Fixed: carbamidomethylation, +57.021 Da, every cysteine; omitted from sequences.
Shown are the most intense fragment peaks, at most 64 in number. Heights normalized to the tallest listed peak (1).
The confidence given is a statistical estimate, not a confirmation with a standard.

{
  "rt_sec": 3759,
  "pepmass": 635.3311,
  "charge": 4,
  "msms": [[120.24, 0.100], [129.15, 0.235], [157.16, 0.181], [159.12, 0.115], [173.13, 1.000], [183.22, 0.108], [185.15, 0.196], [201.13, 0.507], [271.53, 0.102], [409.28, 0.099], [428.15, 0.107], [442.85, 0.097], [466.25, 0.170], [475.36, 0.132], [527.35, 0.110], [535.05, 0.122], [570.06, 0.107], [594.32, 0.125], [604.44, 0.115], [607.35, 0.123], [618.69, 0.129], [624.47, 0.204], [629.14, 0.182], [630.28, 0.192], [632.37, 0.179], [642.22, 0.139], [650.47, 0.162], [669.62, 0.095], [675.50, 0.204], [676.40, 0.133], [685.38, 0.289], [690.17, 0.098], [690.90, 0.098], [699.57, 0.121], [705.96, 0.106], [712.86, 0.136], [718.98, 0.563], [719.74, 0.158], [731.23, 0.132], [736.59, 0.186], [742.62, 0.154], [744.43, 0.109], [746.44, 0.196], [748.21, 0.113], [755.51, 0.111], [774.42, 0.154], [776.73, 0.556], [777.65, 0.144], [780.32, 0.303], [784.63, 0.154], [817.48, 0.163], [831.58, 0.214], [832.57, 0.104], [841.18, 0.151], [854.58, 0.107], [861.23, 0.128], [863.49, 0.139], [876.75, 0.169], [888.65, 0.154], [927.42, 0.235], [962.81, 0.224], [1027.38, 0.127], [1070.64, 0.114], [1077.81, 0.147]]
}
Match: TVLATEATALMHGPDAAAAAAETARK
Match probability: 0.99
Also possible: none
Theoretical neutral mass: 2537.2908 Da | Mass error: +1.8 ppm | Explained intensity: 43% | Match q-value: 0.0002 | Protein match: Tyrosine--tRNA ligase (tyrS, A0AAX3W9T0) | Order not fixed by the main ion series: T1-V2, A7-T8, M11-H12, G13-A17, T23-K26
Ions assigned: {"475.36": "y4", "604.44": "y5", "675.50": "y6", "746.44": "y7", "817.48": "y8", "888.65": "y9", "650.47": "y14^2", "784.63": "y16^2", "841.18": "y17^2", "876.75": "y18^2", "962.81": "y20^2", "1027.38": "y21^2", "1077.81": "y22^2", "742.62": "y23^3", "780.32": "y24^3", "201.13": "b2", "129.15": "y1-18", "183.22": "b2-18", "173.13": "a2", "718.98": "y15^2 or y22^3"}

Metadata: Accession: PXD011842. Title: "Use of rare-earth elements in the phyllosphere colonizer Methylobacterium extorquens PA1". Sample origin: Methylorubrum extorquens PA1. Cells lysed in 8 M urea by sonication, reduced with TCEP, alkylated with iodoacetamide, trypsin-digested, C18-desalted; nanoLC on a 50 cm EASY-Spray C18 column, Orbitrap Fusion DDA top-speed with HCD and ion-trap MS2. Sample details: strain: PA1; material: bacterial cells. Proteolytic enzyme: trypsin. The fragmentation method was HCD, and the measurements were made on Orbitrap Fusion. Fragments were measured at unit resolution, so match them within 0.5 m/z.